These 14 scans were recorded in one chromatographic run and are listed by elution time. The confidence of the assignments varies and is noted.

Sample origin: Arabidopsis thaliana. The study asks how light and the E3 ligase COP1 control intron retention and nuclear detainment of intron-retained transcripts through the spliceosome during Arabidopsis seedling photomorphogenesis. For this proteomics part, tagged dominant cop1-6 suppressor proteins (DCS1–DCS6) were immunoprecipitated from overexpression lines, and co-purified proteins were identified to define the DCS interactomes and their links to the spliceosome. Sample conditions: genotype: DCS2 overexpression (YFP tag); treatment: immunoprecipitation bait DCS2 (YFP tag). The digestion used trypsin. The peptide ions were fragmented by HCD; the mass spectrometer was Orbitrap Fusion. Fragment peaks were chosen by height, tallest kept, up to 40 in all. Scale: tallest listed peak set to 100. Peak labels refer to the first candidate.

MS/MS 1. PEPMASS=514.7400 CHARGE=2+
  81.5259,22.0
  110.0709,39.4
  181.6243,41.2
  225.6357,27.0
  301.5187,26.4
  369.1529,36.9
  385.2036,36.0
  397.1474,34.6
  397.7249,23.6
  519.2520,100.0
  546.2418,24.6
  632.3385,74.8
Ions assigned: 519.25 y5, 632.34 y6, 385.20 y7++, 397.15 b4, 369.15 a4, 110.07 immonium H
Peptide: SGDHLATGDR [strong, 90%]
Observed mass: 1027.465 Da

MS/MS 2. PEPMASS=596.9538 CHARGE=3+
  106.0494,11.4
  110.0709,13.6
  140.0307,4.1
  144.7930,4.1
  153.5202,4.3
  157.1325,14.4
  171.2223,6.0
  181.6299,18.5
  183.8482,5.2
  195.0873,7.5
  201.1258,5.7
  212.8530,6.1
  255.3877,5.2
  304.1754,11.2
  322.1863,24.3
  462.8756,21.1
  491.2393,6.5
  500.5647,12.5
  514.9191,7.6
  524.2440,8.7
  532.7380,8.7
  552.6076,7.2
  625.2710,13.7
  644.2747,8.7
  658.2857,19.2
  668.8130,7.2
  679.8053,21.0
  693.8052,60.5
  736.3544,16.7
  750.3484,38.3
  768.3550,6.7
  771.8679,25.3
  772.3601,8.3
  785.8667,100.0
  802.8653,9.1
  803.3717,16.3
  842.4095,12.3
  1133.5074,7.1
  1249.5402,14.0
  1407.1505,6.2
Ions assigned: nothing assigned
Peptide: unassigned
Observed mass: 1787.840 Da

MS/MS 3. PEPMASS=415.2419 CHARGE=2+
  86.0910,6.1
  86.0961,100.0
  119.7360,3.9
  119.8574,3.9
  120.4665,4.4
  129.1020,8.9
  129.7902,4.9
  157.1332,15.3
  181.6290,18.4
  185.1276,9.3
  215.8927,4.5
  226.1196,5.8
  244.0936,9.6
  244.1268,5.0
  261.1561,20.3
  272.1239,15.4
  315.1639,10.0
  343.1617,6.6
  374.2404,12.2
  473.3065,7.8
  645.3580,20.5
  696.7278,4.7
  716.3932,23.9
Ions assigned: 261.16 y2, 374.24 y3, 473.31 y4, 645.36 y6, 716.39 y7, 185.13 b2, 129.10 y1-H2O, 244.13 y2-NH3, 157.13 a2, 244.09 int. AGD, 272.12 int. GDV, 343.16 int. AGDV, 86.10 immonium L/I
Peptide: IAGDVINK [strong, 90%]
Observed mass: 828.469 Da

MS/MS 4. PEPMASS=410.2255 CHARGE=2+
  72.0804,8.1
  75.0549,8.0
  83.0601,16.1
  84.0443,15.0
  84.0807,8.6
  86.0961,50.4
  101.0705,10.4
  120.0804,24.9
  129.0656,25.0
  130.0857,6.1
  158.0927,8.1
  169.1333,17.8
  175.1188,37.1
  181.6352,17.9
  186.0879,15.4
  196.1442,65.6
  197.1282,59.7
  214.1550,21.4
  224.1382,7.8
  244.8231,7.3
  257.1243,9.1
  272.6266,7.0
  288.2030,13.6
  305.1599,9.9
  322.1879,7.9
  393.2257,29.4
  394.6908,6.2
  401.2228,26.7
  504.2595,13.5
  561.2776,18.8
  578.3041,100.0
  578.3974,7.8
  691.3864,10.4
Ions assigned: nothing assigned
Peptide: unidentified
Observed mass: 818.436 Da

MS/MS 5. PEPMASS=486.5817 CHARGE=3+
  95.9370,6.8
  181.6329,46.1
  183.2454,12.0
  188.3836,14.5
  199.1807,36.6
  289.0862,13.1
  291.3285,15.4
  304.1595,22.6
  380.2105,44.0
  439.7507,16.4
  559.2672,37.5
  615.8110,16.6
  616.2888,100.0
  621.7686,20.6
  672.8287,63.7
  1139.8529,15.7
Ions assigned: 304.16 y2, 380.21 y6++, 559.27 y9++, 616.29 y10++, 672.83 y11++, 199.18 a2
Peptide: ILNNEDIGREER [strong, 90%]
Observed mass: 1456.723 Da

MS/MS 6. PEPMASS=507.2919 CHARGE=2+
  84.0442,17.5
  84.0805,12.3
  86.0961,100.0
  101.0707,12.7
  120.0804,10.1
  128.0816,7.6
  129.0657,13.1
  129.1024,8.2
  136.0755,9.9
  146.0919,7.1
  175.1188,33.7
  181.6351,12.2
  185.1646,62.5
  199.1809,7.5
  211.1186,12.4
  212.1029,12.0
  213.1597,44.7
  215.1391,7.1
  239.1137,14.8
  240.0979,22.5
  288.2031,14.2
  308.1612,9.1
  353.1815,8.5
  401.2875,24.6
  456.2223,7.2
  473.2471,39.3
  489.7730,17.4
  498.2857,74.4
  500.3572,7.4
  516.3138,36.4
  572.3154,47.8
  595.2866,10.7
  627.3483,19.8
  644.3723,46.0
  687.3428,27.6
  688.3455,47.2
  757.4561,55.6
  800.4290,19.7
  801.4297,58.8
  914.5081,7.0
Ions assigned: 175.12 y1, 288.20 y2, 401.29 y3, 516.31 y4, 644.37 y5, 757.46 y6, 627.35 y5-NH3, 239.11 b2-H2O, 240.10 b2-NH3, 353.18 b3-NH3, 595.29 b5-H2O, 101.07 a1, 498.29 p-H2O++, 84.04 immonium Q-NH3, 86.10 immonium L/I
Peptide: QQLQDIIR [very strong, 98%]
Observed mass: 1012.569 Da
Probably mixed in: VLIDVPNSR, charge 2, m/z 506.79; its peaks: 213.16 b2, 473.25 y4, 572.32 y5, 687.34 y6, 800.43 y7

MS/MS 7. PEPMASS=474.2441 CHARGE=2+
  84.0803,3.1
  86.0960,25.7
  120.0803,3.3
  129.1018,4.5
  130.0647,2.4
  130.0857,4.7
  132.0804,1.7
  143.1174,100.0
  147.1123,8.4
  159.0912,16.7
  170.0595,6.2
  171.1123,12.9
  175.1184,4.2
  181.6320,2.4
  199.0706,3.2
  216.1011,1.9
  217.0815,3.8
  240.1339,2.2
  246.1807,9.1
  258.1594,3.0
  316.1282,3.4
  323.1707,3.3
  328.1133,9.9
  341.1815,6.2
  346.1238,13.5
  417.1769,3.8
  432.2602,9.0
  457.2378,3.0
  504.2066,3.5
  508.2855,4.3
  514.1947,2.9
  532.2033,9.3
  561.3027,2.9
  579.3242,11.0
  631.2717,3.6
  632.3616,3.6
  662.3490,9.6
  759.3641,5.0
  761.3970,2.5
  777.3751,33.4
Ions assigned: 147.11 y1, 246.18 y2, 432.26 y3, 561.30 y4, 662.35 y5, 777.38 y6, 171.11 b2, 129.10 y1-H2O, 130.09 y1-NH3, 759.36 y6-H2O, 143.12 a2, 199.07 int. DT-H2O, 217.08 int. DT, 316.13 int. EW, 328.11 int. DTE-H2O, 346.12 int. DTE, 417.18 int. TEW, 532.20 int. DTEW, 84.08 immonium K-NH3, 86.10 immonium L/I, 159.09 immonium W
Peptide: GIDTEWVK [strong, 95%]
Observed mass: 946.474 Da

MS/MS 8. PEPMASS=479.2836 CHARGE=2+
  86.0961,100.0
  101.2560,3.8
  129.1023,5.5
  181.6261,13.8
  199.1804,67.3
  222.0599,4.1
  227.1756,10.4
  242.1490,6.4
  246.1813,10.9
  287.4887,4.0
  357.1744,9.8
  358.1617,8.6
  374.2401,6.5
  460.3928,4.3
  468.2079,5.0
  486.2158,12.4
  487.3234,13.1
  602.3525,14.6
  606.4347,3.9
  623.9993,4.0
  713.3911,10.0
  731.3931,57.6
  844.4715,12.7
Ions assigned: 246.18 y2, 374.24 y3, 487.32 y4, 602.35 y5, 731.39 y6, 844.47 y7, 227.18 b2, 129.10 y1-H2O, 199.18 a2, 242.15 int. LQ, 357.17 int. DLQ, 358.16 int. IED, 486.22 int. EDLQ, 86.10 immonium L/I
Peptide: LIEDLQVK [strong, 95%]
Observed mass: 956.553 Da

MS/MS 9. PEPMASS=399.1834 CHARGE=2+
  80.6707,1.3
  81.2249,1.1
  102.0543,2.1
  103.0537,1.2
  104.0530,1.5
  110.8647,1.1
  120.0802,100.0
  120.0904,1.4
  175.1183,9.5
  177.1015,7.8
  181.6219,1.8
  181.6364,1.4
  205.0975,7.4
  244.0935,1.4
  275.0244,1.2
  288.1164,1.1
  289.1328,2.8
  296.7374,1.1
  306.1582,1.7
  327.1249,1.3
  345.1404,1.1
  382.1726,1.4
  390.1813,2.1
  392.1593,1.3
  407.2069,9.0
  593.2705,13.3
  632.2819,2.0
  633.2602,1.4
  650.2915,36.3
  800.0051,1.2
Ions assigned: nothing assigned
Peptide: unidentified
Observed mass: 796.352 Da

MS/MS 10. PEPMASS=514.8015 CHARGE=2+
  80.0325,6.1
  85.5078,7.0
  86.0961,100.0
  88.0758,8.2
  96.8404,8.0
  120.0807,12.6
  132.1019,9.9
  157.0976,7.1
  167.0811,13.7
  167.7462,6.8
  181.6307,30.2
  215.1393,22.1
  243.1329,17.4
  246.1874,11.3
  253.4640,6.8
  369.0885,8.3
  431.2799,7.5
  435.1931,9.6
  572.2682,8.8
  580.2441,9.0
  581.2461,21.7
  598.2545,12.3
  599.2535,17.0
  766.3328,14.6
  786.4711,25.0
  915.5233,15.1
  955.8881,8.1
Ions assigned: nothing assigned
Peptide: unassigned
Observed mass: 1027.588 Da

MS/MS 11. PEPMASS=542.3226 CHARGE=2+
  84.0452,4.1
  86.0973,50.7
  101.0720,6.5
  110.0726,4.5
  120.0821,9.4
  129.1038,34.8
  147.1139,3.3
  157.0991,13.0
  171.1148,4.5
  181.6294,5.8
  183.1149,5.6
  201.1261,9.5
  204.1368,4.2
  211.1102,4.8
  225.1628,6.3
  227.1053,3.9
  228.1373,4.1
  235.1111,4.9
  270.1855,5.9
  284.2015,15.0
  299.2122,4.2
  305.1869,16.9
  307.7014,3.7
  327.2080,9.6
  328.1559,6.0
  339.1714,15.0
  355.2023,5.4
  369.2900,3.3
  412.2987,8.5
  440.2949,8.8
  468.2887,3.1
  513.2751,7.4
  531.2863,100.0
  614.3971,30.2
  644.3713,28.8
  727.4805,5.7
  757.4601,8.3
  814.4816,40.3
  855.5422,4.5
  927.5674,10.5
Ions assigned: nothing assigned
Peptide: not identified
Observed mass: 1082.631 Da

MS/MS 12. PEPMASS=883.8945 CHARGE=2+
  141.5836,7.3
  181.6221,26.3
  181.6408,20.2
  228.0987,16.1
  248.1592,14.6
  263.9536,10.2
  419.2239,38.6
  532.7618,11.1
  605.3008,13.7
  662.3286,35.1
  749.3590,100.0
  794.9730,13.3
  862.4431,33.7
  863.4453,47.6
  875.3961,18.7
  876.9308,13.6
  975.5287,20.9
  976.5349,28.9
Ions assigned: nothing assigned
Peptide: unidentified
Observed mass: 1765.774 Da

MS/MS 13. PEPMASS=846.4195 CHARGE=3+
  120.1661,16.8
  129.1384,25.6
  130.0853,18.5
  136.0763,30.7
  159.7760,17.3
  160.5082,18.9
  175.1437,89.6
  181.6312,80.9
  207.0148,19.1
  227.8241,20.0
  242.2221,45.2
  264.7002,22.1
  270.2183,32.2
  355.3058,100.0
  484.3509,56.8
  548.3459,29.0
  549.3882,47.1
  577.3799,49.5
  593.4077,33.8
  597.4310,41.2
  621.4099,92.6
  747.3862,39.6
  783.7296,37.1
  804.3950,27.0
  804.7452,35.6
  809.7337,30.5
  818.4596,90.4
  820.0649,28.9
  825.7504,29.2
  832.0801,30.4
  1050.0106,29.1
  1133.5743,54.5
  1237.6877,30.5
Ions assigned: nothing assigned
Peptide: unassigned
Observed mass: 2536.237 Da

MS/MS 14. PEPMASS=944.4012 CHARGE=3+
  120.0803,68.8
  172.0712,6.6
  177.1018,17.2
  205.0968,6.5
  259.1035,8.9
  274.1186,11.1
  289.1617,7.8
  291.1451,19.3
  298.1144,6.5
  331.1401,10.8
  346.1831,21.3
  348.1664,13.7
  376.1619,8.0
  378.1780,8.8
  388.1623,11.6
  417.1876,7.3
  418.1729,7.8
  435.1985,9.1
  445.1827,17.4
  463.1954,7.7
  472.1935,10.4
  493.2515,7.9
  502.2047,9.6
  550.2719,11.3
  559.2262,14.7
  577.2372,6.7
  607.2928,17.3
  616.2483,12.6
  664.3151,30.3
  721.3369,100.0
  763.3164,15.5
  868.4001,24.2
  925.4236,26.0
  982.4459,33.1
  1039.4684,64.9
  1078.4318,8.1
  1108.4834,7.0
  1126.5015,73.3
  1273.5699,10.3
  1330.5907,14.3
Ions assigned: nothing assigned
Peptide: no peptide assigned
Observed mass: 2830.182 Da